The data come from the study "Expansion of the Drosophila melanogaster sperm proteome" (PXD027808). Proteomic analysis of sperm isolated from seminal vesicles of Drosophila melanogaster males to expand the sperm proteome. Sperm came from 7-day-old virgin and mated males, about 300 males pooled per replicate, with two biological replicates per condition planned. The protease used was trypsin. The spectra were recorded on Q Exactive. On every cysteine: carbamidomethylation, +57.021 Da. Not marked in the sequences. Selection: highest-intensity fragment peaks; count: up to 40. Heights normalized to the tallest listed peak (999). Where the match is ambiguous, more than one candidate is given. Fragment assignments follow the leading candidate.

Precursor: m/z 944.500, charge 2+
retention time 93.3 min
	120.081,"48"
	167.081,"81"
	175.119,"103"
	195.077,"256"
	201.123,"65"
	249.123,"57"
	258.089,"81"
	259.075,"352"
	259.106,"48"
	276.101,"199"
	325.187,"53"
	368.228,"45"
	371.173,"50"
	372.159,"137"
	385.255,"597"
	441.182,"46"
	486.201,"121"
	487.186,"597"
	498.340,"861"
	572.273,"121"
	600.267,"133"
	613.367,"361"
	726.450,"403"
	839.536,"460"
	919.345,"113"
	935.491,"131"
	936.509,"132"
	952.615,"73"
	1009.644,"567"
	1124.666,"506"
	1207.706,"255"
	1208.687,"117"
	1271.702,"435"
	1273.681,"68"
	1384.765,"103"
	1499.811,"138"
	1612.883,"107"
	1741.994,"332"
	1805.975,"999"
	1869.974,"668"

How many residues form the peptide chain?
16 residues.

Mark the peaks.
175.119 (y(1)), 258.089 (b(2)-H2O), 259.075 (b(2)-NH3), 276.101 (b(2)), 325.187 (b(3)-CH4SO), 368.228 (y(3)-NH3), 371.173 (b(3)-H2O), 372.159 (b(3)-NH3), 385.255 (y(3)), 486.201 (b(4)-H2O), 487.186 (b(4)-NH3), 498.340 (y(4)), 600.267 (b(5)-NH3), 613.367 (y(5)), 726.450 (y(6)), 839.536 (y(7)), 919.345 (b(8)-NH3), 935.491 (p-H2O++), 952.615 (y(8)), 1009.644 (y(9)), 1124.666 (y(10)), 1207.706 (y(11)-CH4SO), 1271.702 (y(11)), 1499.811 (y(13)), 1612.883 (y(14))

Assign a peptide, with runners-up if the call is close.
QM[Oxidation]LDIM[Oxidation]DGLLLDLPLR (0.99)

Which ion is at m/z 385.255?
The ion observed at m/z 385.255 is y(3). It represents the last 3 residues (PLR), charge 1+.

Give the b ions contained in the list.
b2.

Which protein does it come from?
Male fertility factor kl3 (kl-3, A8Y5B7), residues 2428 to 2443.